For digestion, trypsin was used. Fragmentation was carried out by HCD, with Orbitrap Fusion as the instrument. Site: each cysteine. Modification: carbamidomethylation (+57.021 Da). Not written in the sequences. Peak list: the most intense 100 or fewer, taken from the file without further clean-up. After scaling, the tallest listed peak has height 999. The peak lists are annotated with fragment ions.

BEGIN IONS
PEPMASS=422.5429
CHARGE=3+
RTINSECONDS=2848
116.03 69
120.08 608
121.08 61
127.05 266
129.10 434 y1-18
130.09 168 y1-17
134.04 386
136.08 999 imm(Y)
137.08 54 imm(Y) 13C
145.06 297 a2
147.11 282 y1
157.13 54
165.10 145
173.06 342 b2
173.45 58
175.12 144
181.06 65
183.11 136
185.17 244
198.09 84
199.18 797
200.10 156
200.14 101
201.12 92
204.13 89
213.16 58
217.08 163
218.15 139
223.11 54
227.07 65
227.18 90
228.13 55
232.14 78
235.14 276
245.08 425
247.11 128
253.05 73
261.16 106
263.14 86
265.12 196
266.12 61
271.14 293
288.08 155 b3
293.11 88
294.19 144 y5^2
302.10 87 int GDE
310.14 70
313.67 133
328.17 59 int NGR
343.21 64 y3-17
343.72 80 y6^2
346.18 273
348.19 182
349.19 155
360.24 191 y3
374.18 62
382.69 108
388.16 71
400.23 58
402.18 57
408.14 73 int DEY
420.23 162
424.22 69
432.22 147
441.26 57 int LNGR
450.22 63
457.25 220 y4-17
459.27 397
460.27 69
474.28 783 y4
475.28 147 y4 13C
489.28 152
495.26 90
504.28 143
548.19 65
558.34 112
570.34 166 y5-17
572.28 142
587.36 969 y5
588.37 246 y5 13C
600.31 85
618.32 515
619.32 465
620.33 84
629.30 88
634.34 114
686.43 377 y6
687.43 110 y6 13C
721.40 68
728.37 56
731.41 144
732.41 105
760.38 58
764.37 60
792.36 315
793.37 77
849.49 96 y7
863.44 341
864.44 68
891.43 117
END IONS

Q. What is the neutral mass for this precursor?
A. With 1.00728 as the proton mass, (m/z − 1.00728) × 3 = 1264.607 Da.

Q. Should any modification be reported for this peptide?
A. Negative.

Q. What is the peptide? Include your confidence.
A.
  DGDEYVLNGRK (99%)

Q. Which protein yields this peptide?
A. Acyl-CoA dehydrogenase, C-terminal domain protein (acdA, D5REL3), residues 142 to 152.

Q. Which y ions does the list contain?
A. y1, y3, y4, y5, y6 and y7.

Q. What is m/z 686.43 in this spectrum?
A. The signal at m/z 686.43 is annotated y6: the last 6 residues (VLNGRK), charge 1+.